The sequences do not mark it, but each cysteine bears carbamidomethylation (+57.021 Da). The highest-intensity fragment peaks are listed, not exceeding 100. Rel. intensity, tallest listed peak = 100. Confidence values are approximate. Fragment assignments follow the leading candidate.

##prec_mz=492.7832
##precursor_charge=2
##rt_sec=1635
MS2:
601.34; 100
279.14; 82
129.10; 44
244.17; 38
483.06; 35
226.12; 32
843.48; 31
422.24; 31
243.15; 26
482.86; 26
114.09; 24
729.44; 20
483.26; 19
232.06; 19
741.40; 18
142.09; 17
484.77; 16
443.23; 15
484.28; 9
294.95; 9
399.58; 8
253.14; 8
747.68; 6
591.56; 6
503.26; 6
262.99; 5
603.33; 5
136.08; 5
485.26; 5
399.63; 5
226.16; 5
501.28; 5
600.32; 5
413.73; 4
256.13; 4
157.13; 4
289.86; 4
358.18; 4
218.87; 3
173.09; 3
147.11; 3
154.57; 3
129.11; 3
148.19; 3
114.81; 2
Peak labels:
mz,ion
114.09,a(1)
129.10,y(1)-H2O
136.08,Imm-Y
142.09,b(1)
147.11,y(1)
226.16,y(2)-H2O
243.15,internal-NK
244.17,y(2)
256.13,b(2)
358.18,internal-PPY
413.73,y(7)-NH3++
422.24,y(7)++
484.28,precursor-NH3++
601.34,y(5)
729.44,y(6)
741.40,b(6)
843.48,y(7)
Putative peptide: [Acetyl]-VNKPPYPK
Confidence in the match: 0.98
Theoretical neutral mass: 983.5440 Da
Order not shown by the fragments: P4-Y6

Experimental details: Organism: Homo sapiens. enzyme=trypsin. Fragmentation was carried out by HCD.